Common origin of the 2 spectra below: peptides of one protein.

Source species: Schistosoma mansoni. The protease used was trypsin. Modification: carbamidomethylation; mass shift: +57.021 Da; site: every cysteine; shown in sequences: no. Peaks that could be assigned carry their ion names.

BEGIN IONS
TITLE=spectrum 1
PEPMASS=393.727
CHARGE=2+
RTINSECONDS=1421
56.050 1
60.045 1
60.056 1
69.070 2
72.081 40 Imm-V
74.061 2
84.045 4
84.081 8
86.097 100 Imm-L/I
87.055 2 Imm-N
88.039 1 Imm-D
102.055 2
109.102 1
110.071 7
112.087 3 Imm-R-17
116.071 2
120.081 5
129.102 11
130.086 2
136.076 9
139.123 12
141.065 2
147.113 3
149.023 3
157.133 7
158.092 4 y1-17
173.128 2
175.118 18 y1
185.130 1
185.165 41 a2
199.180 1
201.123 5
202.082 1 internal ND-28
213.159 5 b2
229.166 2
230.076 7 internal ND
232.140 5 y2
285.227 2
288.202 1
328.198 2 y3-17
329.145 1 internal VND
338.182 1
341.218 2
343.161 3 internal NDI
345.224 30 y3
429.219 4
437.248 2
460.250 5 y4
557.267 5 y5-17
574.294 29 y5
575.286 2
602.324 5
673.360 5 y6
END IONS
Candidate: LVNDIGR
Estimated probability: 0.99

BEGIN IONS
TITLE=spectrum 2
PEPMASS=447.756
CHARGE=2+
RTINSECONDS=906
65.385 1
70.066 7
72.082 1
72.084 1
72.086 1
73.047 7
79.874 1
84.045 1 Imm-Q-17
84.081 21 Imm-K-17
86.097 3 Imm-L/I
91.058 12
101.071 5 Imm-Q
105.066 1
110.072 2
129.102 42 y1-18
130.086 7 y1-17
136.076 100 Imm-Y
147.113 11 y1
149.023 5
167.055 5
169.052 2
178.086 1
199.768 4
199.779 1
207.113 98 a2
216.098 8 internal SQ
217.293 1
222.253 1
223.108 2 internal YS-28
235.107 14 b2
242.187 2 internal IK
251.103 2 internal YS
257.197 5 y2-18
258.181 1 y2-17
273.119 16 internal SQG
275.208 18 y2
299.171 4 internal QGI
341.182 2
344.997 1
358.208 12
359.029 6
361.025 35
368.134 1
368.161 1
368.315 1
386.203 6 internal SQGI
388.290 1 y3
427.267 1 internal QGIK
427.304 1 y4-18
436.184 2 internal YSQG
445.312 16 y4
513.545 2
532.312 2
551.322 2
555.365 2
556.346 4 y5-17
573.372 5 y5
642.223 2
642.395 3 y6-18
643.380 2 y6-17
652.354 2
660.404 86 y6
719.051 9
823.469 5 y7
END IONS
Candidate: AYSQGIKK
Estimated probability: 0.99

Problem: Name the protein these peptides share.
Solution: Citrate synthase (A0A3Q0KVH9).

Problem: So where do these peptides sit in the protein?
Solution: AYSQGIKK (185-192), LVNDIGR (461-467).

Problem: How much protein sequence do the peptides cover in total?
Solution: 3% coverage, from 15 of 470 residues.